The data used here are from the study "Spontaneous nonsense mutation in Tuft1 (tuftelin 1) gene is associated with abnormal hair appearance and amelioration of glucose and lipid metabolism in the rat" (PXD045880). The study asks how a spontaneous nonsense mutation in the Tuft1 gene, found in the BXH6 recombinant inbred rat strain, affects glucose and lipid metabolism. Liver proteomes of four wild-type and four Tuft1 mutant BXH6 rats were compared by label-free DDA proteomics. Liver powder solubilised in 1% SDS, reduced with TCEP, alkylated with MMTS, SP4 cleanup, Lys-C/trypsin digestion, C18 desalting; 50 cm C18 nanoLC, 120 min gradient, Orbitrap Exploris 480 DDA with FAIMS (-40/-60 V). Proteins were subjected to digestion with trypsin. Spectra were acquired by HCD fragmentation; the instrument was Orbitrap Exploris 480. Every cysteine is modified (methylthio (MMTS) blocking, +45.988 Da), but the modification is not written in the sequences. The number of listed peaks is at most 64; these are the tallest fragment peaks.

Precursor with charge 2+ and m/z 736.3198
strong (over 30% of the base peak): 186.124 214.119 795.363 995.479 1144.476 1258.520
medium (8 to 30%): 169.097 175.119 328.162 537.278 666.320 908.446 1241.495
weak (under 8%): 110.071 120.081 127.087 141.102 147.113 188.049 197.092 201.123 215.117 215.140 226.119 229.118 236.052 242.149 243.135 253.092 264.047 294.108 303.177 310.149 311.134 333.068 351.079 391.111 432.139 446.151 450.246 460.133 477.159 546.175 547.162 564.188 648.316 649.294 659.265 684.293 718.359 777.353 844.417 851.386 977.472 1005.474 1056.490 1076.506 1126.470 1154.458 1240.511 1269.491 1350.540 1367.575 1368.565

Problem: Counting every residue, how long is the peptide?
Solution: Number of residues: 12.

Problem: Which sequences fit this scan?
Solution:
* NVNCSIEESFQR: very high, 99%

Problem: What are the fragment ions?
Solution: F immonium at 120.08, y1 at 175.12, a2 at 186.12, b2-NH3 at 197.09, int(SI) at 201.12, b2 at 214.12, int(IE-CO) at 215.14, int(NC-CO) at 236.05, int(IE) at 243.14, int(NC) at 264.05, y2 at 303.18, b3-H2O at 310.15, b3-NH3 at 311.13, b3 at 328.16, int(NCS-H2O) at 333.07, int(NCS) at 351.08, y3 at 450.25, b4-NH3 at 460.13, b4 at 477.16, y4 at 537.28, b5-H2O at 546.18, b5-NH3 at 547.16, b5 at 564.19, y5-H2O at 648.32, y5-NH3 at 649.29, b6-H2O at 659.27, y5 at 666.32, y6-H2O at 777.35, y6 at 795.36, y7 at 908.45, y8-H2O at 977.47, y8 at 995.48, y9-H2O at 1126.47, y9 at 1144.48, y10-H2O at 1240.51, y10-NH3 at 1241.50, y10 at 1258.52

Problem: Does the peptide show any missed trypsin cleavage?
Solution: None.

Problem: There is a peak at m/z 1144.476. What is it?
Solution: The ion y9 gives the peak at m/z 1144.476; it corresponds to the last 9 residues (CSIEESFQR), charge 1+.

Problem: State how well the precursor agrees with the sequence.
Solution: A theoretical m/z of 736.3189 puts the error at +1.3 ppm.

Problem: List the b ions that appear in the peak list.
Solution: b2, b3, b4 and b5.